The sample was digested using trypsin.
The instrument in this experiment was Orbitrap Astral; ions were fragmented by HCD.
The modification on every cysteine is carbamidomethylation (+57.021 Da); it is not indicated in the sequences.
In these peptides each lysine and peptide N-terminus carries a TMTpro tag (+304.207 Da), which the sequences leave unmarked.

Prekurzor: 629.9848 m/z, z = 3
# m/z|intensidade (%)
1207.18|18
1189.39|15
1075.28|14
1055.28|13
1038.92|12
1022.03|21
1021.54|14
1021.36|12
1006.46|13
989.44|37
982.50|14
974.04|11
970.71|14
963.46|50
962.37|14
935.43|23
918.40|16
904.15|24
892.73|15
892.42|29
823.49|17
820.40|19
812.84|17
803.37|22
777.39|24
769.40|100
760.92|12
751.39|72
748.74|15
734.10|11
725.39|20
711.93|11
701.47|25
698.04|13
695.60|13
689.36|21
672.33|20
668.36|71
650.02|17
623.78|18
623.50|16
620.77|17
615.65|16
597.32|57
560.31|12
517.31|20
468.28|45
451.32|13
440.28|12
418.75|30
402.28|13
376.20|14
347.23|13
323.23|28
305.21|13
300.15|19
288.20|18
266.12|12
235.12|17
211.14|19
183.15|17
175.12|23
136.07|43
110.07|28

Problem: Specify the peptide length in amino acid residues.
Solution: 13 residues in total.

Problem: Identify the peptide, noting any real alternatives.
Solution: YEATIADMEDR[Deamidated]LR (probable)

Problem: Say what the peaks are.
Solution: 175.12: y1 | 288.20: y2 | 560.31: y4 | 689.36: y5 | 820.40: y6 | 935.43: y7 | 1006.46: y8 | 468.28: b1 | 597.32: b2 | 668.36: b3 | 769.40: b4 | 672.33: y5-NH3 | 803.37: y6-NH3 | 918.40: y7-NH3 | 751.39: b4-H2O | 440.28: a1 | 300.15: int(IAD) | 136.07: imm(Y) | 305.21: whole tag

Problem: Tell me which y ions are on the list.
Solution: y1, y2, y4, y5, y6, y7 and y8.

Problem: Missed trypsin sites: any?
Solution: Zero missed sites.

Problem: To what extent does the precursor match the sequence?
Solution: Expected m/z 629.9862; deviation -2.3 ppm.

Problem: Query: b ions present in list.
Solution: b1, b2, b3 and b4.